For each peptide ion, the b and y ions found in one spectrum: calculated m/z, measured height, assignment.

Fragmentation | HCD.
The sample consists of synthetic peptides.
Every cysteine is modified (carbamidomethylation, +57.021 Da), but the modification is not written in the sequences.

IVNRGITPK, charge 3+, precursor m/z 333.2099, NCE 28
mass 147.113, y 127, id y1;
mass 213.160, y 38, id b2;
mass 244.166, y 633, id y2;
mass 327.203, y 18, id b3;
mass 327.208, y 18, id b6(2+);
mass 336.214, y 10, id y6(2+);
mass 345.213, y 75, id y3;
mass 393.235, y 471, id y7(2+);
mass 442.769, y 999, id y8(2+);
mass 515.319, y 48, id y5;
mass 540.325, y 100, id b5;
mass 653.409, y 7, id b6;
mass 671.420, y 12, id y6;
mass 785.463, y 23, id y7

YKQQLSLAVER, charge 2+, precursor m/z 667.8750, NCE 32
mass 175.119, y 234, id y1;
mass 292.166, y 473, id b2;
mass 304.162, y 87, id y2;
mass 394.237, y 9, id y7(2+);
mass 403.230, y 77, id y3;
mass 420.224, y 303, id b3;
mass 474.267, y 217, id y4;
mass 522.296, y 22, id y9(2+);
mass 548.283, y 37, id b4;
mass 586.343, y 340, id y10(2+);
mass 587.351, y 164, id y5;
mass 661.367, y 38, id b5;
mass 674.383, y 702, id y6;
mass 748.399, y 12, id b6;
mass 787.467, y 546, id y7;
mass 861.483, y 9, id b7;
mass 915.526, y 685, id y8;
mass 932.520, y 13, id b8;
mass 1031.588, y 7, id b9;
mass 1043.584, y 999, id y9;
mass 1160.631, y 11, id b10;
mass 1171.679, y 8, id y10

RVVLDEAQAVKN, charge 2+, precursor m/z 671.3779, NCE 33
mass 133.061, y 43, id y1;
mass 256.177, y 24, id b2;
mass 261.156, y 815, id y2;
mass 355.245, y 55, id b3;
mass 356.703, y 97, id b6(2+);
mass 360.224, y 120, id y3;
mass 392.222, y 416, id b7(2+);
mass 431.261, y 71, id y4;
mass 456.251, y 296, id b8(2+);
mass 468.329, y 83, id b4;
mass 491.769, y 256, id b9(2+);
mass 541.304, y 19, id b10(2+);
mass 559.320, y 15, id y5;
mass 583.356, y 303, id b5;
mass 605.351, y 12, id b11(2+);
mass 630.357, y 28, id y6;
mass 712.399, y 379, id b6;
mass 759.400, y 37, id y7;
mass 783.436, y 286, id b7;
mass 874.427, y 14, id y8;
mass 911.495, y 390, id b8;
mass 982.532, y 841, id b9;
mass 987.511, y 9, id y9;
mass 1081.600, y 999, id b10;
mass 1209.695, y 17, id b11

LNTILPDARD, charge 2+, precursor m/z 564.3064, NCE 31
mass 134.045, y 7, id y1;
mass 228.134, y 290, id b2;
mass 287.135, y 51, id y5(2+);
mass 290.146, y 8, id y2;
mass 329.182, y 339, id b3;
mass 343.677, y 33, id y6(2+);
mass 361.183, y 567, id y3;
mass 442.266, y 81, id b4;
mass 476.210, y 42, id y4;
mass 573.263, y 999, id y5;
mass 686.347, y 883, id y6;
mass 767.430, y 10, id b7;
mass 799.431, y 339, id y7;
mass 900.479, y 507, id y8;
mass 1014.521, y 85, id y9

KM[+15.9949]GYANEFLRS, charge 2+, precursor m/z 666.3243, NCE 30
mass 106.050, y 7, id y1;
mass 262.151, y 82, id y2;
mass 276.138, y 145, id b2;
mass 333.159, y 14, id b3;
mass 375.235, y 60, id y3;
mass 405.676, y 7, id b7(2+);
mass 496.222, y 32, id b4;
mass 522.303, y 171, id y4;
mass 567.260, y 33, id b5;
mass 602.277, y 100, id y10(2+);
mass 613.803, y 76, id b10(2+);
mass 651.346, y 117, id y5;
mass 681.302, y 14, id b6;
mass 765.389, y 214, id y6;
mass 810.345, y 41, id b7;
mass 836.426, y 405, id y7;
mass 957.413, y 24, id b8;
mass 999.489, y 131, id y8;
mass 1056.511, y 999, id y9;
mass 1070.498, y 22, id b9;
mass 1203.546, y 304, id y10

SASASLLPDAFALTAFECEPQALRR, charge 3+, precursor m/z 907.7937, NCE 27
mass 159.076, y 44, id b2;
mass 175.119, y 37, id y1;
mass 246.108, y 32, id b3;
mass 317.146, y 17, id b4;
mass 517.262, y 35, id b6;
mass 630.346, y 30, id b7;
mass 740.453, y 25, id y6;
mass 940.478, y 75, id y16(2+);
mass 997.991, y 23, id y17(2+);
mass 1046.518, y 999, id y18(2+);
mass 1103.060, y 310, id y19(2+);
mass 1159.602, y 102, id y20(2+);
mass 1203.118, y 155, id y21(2+);
mass 1238.636, y 37, id y22(2+);
mass 1282.152, y 23, id y23(2+)

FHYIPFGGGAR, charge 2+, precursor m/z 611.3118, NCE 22
mass 175.119, y 4, id y1;
mass 285.135, y 773, id b2;
mass 417.220, y 6, id y5;
mass 448.198, y 498, id b3;
mass 537.778, y 263, id y10(2+);
mass 561.282, y 483, id b4;
mass 564.289, y 15, id y6;
mass 661.342, y 999, id y7;
mass 774.426, y 313, id y8;
mass 805.403, y 12, id b6;
mass 937.489, y 935, id y9;
mass 1047.505, y 4, id b10

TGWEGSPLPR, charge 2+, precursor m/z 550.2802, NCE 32
mass 159.076, y 74, id b2;
mass 175.119, y 39, id y1;
mass 272.172, y 158, id y2;
mass 285.174, y 7, id y5(2+);
mass 345.156, y 211, id b3;
mass 385.256, y 14, id y3;
mass 471.246, y 25, id y8(2+);
mass 474.198, y 86, id b4;
mass 482.309, y 464, id y4;
mass 531.220, y 13, id b5;
mass 569.341, y 171, id y5;
mass 618.252, y 13, id b6;
mass 626.362, y 999, id y6;
mass 755.405, y 748, id y7;
mass 941.484, y 72, id y8;
mass 998.505, y 40, id y9

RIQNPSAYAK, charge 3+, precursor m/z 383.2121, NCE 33
mass 147.113, y 999, id y1;
mass 218.150, y 484, id y2;
mass 270.192, y 543, id b2;
mass 318.671, y 166, id y6(2+);
mass 381.213, y 279, id y3;
mass 398.251, y 643, id b3;
mass 452.250, y 305, id y4;
mass 512.294, y 730, id b4;
mass 539.282, y 416, id y5;
mass 636.335, y 282, id y6

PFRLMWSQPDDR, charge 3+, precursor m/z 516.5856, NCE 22
mass 175.119, y 35, id y1;
mass 201.118, y 2, id b3(2+);
mass 245.128, y 22, id b2;
mass 251.616, y 251, id y4(2+);
mass 257.660, y 5, id b4(2+);
mass 290.146, y 188, id y2;
mass 315.646, y 16, id y5(2+);
mass 323.181, y 52, id b5(2+);
mass 359.162, y 33, id y6(2+);
mass 401.230, y 16, id b3;
mass 405.173, y 26, id y3;
mass 416.220, y 161, id b6(2+);
mass 452.201, y 22, id y7(2+);
mass 459.736, y 145, id b7(2+);
mass 502.226, y 999, id y4;
mass 514.314, y 13, id b4;
mass 517.722, y 3, id y8(2+);
mass 523.766, y 424, id b8(2+);
mass 572.292, y 5, id b9(2+);
mass 629.805, y 79, id b10(2+);
mass 630.284, y 122, id y5;
mass 645.354, y 85, id b5;
mass 652.314, y 39, id y10(2+);
mass 687.319, y 15, id b11(2+);
mass 717.316, y 108, id y6;
mass 725.848, y 68, id y11(2+);
mass 831.433, y 76, id b6;
mass 903.396, y 25, id y7;
mass 918.465, y 62, id b7;
mass 1034.436, y 2, id y8;
mass 1046.524, y 64, id b8